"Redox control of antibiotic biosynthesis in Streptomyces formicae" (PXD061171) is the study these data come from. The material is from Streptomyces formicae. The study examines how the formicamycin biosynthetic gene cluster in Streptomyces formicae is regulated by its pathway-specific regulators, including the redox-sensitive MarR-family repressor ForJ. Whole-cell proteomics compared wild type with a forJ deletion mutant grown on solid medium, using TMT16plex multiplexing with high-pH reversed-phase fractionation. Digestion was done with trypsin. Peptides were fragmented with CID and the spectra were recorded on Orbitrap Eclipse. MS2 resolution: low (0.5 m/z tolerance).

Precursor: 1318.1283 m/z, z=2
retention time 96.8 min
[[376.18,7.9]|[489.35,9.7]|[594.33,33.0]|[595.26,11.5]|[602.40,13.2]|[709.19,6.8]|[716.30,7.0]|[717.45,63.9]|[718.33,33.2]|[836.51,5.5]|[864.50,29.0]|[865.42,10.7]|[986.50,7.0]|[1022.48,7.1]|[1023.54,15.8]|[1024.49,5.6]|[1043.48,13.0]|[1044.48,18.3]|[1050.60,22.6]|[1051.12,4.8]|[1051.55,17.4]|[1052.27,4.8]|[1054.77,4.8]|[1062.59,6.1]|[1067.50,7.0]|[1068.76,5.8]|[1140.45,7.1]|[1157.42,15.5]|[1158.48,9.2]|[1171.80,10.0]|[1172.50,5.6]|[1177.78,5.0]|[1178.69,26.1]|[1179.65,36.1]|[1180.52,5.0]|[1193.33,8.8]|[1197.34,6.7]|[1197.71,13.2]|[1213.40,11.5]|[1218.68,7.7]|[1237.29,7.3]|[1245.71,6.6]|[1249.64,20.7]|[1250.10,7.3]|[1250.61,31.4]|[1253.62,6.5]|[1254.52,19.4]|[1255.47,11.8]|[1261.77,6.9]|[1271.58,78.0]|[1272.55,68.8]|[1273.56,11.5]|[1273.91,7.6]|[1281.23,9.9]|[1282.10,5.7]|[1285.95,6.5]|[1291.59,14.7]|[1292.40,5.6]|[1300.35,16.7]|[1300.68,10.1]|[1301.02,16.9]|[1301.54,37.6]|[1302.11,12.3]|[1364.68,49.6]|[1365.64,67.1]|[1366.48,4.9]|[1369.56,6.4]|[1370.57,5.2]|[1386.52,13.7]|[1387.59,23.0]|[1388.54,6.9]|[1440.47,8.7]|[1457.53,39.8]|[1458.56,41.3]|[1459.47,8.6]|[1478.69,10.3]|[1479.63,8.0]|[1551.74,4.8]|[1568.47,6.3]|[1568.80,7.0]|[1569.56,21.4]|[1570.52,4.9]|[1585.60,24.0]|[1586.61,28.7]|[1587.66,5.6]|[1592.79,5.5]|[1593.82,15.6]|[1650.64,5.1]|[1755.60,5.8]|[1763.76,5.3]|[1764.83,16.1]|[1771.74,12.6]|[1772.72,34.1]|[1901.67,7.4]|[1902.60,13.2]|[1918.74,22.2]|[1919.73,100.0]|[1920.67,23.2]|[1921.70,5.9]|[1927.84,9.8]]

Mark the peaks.
594.33 y5; 709.19 y6; 986.50 y8; 1043.48 y9; 1157.42 y10; 1271.58 y11; 1386.52 y12; 1457.53 y13; 1585.60 y14; 1771.74 y15; 1918.74 y16; 376.18 b1; 489.35 b2; 602.40 b3; 717.45 b4; 864.50 b5; 1050.60 b6; 1178.69 b7; 1249.64 b8; 1364.68 b9; 1478.69 b10; 1592.79 b11; 1763.76 b13; 1140.45 y10-NH3; 1253.62 y11-H2O; 1254.52 y11-NH3; 1369.56 y12-NH3; 1440.47 y13-NH3; 1901.67 y16-NH3; 836.51 a5; 595.26 y5 iso1; 718.33 b4 iso1; 865.42 b5 iso1; 1158.48 y10 iso1; 1255.47 y11-NH3 iso1; 1272.55 y11 iso1; 1370.57 y12-NH3 iso1; 1458.56 y13 iso1; 1479.63 b10 iso1; 1586.61 y14 iso1

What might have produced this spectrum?
(tmtpro)-ALLDFWQADNNGNYDNTGFR
How sure: very high, 99%